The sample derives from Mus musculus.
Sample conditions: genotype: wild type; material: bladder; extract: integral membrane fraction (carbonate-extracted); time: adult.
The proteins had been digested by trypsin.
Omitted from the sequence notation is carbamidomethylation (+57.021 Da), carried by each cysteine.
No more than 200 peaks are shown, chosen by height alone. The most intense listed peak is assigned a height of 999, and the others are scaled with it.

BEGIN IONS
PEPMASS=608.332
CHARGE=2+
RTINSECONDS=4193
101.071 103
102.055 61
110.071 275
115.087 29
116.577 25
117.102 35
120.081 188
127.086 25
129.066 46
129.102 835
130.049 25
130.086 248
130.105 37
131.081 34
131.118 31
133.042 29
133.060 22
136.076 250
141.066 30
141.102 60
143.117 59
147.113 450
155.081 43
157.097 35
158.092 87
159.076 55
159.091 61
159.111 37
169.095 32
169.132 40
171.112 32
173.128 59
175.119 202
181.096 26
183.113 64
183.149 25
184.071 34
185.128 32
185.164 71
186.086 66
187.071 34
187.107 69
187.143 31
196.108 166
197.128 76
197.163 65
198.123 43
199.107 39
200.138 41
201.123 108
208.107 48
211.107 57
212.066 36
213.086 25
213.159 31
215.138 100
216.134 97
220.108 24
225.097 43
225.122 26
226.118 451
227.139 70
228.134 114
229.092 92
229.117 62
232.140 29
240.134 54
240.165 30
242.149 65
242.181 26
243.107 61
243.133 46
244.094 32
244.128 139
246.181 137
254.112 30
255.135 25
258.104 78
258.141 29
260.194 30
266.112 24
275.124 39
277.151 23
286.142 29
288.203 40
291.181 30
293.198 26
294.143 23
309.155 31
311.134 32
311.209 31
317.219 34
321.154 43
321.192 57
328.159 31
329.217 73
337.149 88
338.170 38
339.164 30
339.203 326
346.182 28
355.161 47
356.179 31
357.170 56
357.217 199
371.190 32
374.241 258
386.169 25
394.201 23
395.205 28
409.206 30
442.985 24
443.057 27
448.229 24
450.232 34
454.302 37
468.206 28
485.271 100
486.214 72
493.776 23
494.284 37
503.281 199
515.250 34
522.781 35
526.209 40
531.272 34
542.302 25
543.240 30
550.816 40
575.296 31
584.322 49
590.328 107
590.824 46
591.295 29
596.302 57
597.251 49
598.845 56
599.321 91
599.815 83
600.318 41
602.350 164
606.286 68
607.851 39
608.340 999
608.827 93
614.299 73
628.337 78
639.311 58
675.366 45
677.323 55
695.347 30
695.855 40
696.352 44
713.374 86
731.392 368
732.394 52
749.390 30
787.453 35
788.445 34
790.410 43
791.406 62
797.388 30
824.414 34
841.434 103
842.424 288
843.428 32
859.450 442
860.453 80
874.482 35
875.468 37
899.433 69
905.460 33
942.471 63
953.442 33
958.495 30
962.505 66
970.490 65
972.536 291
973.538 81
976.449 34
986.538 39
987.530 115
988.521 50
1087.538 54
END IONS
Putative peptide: [+27.9949]-SKLQEVEGAVK [85%]
Monoisotopic mass: 1214.6507 Da
Source protein: Myosin-11 (Myh11, O08638)
Residues: 1799-1809
Stretches of unproven order: none
Fragment matches: imm(Q) at 101.071 | imm(E) at 102.055 | int. GA at 129.066 | y1-H2O at 129.102 | y1-NH3 at 130.086 | y1-H2O iso1 at 130.105 | int. AV-CO at 143.117 | y1 at 147.113 | int. EG-CO at 159.076 | int. AV at 171.112 | int. EG at 187.071 | int. EV-CO at 201.123 | int. EV-H2O at 211.107 | a2 at 216.134 | b2-H2O at 226.118 | int. GAV at 228.134 | int. EV at 229.117 | int. LQ at 242.149 | b2 at 244.128 | y2 at 246.181 | y3 at 317.219 | a3 at 329.217 | b3-H2O at 339.203 | b3 at 357.217 | int. LQE at 371.190 | y4 at 374.241 | b4 at 485.271 | y5 at 503.281 | y10-NH3 2+ at 542.302 | y10 2+ at 550.816 | b5-H2O at 596.302 | p-H2O 2+ at 599.321 | p-NH3 2+ at 599.815 | p-NH3 2+ iso1 at 600.318 | y6 at 602.350 | b6-NH3 at 696.352 | y7 at 731.392 | y7 iso1 at 732.394 | b7-H2O at 824.414 | y8-H2O at 841.434 | b7 at 842.424 | b7 iso1 at 843.428 | y8 at 859.450 | y8 iso1 at 860.453 | b9 at 970.490 | y9 at 972.536 | y9 iso1 at 973.538